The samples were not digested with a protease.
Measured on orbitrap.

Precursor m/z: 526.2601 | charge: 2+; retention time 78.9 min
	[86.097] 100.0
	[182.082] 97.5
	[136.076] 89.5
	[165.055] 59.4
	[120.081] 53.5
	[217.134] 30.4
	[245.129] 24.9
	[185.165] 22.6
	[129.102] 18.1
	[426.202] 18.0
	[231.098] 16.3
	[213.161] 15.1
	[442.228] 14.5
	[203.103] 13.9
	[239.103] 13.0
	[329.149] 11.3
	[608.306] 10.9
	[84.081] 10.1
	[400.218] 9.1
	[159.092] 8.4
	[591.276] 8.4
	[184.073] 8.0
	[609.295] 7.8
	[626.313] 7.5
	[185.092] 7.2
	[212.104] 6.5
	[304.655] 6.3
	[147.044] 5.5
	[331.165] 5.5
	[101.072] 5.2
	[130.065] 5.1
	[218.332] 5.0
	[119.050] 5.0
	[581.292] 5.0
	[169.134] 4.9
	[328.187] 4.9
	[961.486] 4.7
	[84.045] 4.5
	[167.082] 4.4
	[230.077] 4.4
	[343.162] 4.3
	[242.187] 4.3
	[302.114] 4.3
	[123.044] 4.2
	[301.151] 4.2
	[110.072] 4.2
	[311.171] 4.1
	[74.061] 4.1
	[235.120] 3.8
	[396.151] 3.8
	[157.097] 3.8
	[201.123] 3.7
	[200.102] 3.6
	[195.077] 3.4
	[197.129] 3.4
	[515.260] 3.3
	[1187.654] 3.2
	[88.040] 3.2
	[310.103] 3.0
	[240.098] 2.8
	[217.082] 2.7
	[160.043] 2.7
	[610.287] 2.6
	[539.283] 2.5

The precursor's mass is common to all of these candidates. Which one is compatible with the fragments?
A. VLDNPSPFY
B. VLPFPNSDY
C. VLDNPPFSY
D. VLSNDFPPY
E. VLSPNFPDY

A; VLDNPSPFY.

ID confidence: 99%
Interpreted peaks: 86.097 Imm-L/I, 88.040 Imm-D, 120.081 Imm-F, 136.076 Imm-Y, 157.097 PS-CO internal, 167.082 PS-H2O internal, 182.082 y1+, 185.092 PS internal, 185.165 a2+, 212.104 NP internal, 213.161 b2+, 217.134 PF-CO internal, 230.077 DN internal, 245.129 PF internal, 328.187 b3+, 329.149 y2+, 343.162 LDN internal, 426.202 y3+, 442.228 b4+, 539.283 b5+, 608.306 b6-H2O+, 610.287 y5+, 626.313 b6+